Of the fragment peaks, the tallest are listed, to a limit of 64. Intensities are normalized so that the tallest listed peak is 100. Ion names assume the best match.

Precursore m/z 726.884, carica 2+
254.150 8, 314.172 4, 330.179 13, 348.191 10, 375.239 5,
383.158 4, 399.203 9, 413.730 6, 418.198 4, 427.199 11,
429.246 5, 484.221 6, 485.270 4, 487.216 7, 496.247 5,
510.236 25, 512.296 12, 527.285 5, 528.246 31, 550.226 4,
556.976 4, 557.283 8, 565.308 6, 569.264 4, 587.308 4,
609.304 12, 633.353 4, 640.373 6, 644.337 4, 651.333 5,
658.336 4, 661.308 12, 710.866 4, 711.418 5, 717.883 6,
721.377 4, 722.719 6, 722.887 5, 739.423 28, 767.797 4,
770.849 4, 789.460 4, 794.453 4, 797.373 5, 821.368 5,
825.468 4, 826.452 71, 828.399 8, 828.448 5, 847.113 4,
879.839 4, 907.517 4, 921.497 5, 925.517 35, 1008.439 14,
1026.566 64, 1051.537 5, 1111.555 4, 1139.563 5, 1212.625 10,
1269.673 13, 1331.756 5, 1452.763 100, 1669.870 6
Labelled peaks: 375.239: y3 +ISR, 512.296: y4 +H, 739.423: y7 +GGI, 826.452: y8 +S, 413.730: y8 2+, 925.517: y9 +V, 1026.566: y10 +T, 427.199: b4, 528.246: b5 +T, 828.399: b9, 907.517: y9-H2O, 510.236: b5-H2O, 609.304: b6-H2O, 587.308: b12-H2O 2+, 399.203: a4, 717.883: precursor-H2O 2+, 1452.763: precursor
Ranking:
* C[Pyro-carbamidomethyl]LGITVSGGIHISR | medium, 70%
* anything else | very low, 30%

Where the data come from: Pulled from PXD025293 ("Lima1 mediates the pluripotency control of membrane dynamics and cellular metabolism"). The sample material stems from Mus musculus. The study examines the role of Lima1 in mouse embryos and pluripotent stem cells, including its control by the naive pluripotency circuit and its function in membrane blebbing and mitochondrial energetics. This proteomics dataset identifies potential Lima1 interactors by proximity-dependent biotinylation followed by enrichment of biotinylated peptides. Recorded for this sample: treatment: proximity-dependent biotinylation of Lima1 interactors; extract: anti-biotin antibody enrichment of biotinylated peptides. Peptides were generated by digestion with trypsin. Run on timsTOF Pro. Fragments with a clear isotope pattern were recalculated as singly charged ions.